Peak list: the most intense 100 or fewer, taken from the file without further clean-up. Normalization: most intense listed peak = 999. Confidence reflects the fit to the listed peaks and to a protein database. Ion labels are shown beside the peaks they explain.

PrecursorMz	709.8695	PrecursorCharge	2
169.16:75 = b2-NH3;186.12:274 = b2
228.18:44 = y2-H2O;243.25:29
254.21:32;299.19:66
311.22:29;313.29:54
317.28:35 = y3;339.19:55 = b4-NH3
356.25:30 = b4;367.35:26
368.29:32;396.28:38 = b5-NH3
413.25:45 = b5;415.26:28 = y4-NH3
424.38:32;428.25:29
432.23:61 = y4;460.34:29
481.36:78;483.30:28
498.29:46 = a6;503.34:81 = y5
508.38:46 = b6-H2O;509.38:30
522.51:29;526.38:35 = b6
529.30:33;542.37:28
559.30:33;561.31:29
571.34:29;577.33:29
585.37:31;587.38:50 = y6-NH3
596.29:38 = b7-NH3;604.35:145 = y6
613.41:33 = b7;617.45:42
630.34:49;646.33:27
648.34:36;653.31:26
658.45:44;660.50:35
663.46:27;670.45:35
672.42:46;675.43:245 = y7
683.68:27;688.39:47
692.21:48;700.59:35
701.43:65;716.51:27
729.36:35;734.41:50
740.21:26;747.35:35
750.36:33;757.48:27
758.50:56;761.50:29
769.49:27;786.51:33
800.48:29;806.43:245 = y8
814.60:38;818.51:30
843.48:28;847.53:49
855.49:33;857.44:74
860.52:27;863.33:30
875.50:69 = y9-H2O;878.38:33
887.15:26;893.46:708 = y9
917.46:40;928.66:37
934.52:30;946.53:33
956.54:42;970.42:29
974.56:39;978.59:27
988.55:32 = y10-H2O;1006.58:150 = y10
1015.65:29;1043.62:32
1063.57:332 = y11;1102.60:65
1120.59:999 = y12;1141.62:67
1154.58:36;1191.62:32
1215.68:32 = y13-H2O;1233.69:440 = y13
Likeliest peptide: GQLGGLSMATADAVK
ID confidence: confident, 99%
Other contenders: n/a
PTMs: none
Elemental formula: C59H103N17O21S
Error: +0.7 ppm
Matched intensity: 63%
Backbone bonds with an ion: 11 of 14
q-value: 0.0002

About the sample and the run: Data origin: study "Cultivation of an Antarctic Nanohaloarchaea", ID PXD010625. The sample: run type: fraction series; organism: Candidatus Nanohaloarchaeum antarcticus with Halorubrum lacusprofundi (enrichment co-culture); material: cells (whole cell protein extract); extract: SDS-PAGE gel slice, in-gel trypsin digest; fraction: gel slice below 52 kDa. Protease used: trypsin. Instrument | Orbitrap Fusion Lumos. Fragment m/z values are accurate only to about 0.5.